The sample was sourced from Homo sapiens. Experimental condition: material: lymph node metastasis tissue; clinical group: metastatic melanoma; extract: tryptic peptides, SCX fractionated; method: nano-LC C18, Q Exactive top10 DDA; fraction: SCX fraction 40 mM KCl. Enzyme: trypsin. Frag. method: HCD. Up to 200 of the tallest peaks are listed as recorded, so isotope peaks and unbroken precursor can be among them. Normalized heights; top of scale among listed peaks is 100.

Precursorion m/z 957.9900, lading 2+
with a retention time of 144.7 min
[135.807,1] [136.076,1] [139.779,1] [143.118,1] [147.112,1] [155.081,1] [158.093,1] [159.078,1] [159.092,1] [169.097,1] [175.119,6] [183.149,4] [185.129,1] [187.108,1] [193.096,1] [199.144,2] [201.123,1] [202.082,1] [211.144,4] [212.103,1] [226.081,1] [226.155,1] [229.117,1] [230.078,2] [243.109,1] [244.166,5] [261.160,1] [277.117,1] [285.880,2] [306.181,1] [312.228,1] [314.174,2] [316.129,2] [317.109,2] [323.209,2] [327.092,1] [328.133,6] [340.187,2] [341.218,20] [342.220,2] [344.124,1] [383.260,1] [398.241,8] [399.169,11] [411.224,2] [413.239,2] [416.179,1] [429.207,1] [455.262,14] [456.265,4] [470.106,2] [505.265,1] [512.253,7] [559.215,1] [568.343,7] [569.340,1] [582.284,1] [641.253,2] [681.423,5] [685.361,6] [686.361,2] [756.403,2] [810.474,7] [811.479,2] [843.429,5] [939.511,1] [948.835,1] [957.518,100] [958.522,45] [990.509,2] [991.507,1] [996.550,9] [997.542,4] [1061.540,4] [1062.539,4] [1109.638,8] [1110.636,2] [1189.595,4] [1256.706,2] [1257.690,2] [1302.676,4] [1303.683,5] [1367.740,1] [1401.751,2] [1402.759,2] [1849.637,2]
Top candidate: VSNDNQFLWELIGGPPK isolated at M+1
ID confidence: 85%
Lower-ranked matches: something unlisted 15%
Modified residues: none
Elemental formula: C88H132N22O26
Calculated monoisotopic mass: 1912.9683 Da
Species: Homo sapiens
Peak identities:
y1: 147.112
int. GP: 155.081
imm W: 159.092
b2-H2O: 169.097
b2: 187.108
int. SN: 202.082
int. GGP: 212.103
y2-H2O: 226.155
int. ND: 230.078
int. NQ: 243.109
y2: 244.166
int. FL: 261.160
int. WE: 316.129
int. SND: 317.109
y3-H2O: 323.209
y3: 341.218
y3 13C: 342.220
y4: 398.241
int. ELIG: 413.239
b4: 416.179
y5: 455.262
y5 13C: 456.265
y6: 568.343
b6-NH3: 641.253
y8: 810.474
y8 13C: 811.479
y9: 996.550
y10: 1109.638
y10 13C: 1110.636
y11: 1256.706
y12-NH3: 1367.740